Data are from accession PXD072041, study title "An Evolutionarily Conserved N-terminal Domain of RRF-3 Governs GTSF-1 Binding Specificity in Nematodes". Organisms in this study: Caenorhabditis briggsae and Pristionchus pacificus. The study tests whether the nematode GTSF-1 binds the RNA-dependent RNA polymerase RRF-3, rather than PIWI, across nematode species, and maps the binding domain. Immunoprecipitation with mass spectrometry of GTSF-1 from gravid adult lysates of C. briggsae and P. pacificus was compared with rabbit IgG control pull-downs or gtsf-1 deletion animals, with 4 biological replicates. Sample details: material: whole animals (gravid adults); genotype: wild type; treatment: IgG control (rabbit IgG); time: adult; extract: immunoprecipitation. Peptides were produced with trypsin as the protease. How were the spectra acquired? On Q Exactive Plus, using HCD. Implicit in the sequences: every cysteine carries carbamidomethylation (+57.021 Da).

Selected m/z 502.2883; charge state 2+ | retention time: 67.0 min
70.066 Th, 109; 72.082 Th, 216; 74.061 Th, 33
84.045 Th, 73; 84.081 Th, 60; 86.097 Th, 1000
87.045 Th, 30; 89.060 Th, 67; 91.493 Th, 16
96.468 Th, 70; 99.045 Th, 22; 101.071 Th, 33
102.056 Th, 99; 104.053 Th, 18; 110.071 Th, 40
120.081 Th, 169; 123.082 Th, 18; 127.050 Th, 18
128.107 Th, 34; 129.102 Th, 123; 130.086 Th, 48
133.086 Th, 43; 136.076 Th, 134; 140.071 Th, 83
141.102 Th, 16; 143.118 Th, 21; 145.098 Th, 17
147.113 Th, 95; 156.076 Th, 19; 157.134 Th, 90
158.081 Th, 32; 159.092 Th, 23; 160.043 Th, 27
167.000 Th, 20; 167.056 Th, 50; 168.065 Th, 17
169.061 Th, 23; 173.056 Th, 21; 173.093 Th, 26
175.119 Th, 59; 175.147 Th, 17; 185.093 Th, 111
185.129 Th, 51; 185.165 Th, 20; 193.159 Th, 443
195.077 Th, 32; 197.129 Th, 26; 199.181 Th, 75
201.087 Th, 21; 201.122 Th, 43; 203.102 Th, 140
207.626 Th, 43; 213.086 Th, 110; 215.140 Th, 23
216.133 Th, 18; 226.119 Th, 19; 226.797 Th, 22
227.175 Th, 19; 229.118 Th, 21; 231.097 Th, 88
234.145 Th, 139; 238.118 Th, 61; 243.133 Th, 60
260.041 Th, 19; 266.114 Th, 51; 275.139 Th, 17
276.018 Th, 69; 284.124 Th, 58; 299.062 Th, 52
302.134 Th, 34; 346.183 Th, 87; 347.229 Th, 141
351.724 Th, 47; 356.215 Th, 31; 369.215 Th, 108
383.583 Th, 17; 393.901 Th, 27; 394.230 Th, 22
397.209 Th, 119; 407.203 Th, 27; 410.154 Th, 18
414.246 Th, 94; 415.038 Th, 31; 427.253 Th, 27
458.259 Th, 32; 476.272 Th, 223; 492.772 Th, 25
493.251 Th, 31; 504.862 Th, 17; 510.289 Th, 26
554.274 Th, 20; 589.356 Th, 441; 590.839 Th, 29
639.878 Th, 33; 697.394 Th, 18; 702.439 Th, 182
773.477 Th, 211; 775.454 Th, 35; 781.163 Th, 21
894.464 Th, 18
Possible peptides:
1) ETALLELSK	0.99
Modifications: none
Elemental formula: C44H78N10O16
Matched intensity: 56%
Backbone bonds with an ion: 7 of 8
From protein: DNA-directed RNA polymerase subunit beta (WBGene00101647, A0A2A6CDL1)
Position in protein: 1261-1269
Taxon: Pristionchus pacificus
Precursor neutral mass: 1002.562 Da
Order taken from the database: E1-T2
Interpreted peaks:
147.113  y1
234.145  y2
347.229  y3
476.272  y4
589.356  y5
702.439  y6
351.724  y6^2+
773.477  y7
231.097  b2
302.134  b3
129.102  y1-H2O
130.086  y1-NH3
216.133  y2-H2O
458.259  y4-H2O
213.086  b2-H2O
284.124  b3-H2O
397.209  b4-H2O
510.289  b5-H2O
102.056  a1
203.102  a2
145.098  int(TA-CO)
157.134  int(AL-CO)
173.093  int(TA)
185.129  int(AL)
199.181  int(LL-CO)
201.122  int(LS)
215.140  int(LE-CO)
227.175  int(LL)
243.133  int(LE)
356.215  int(LLE)
427.253  int(ALLE)
74.061  Imm-T
84.045  Imm-E-H2O
84.081  Imm-K-NH3
86.097  Imm-L/I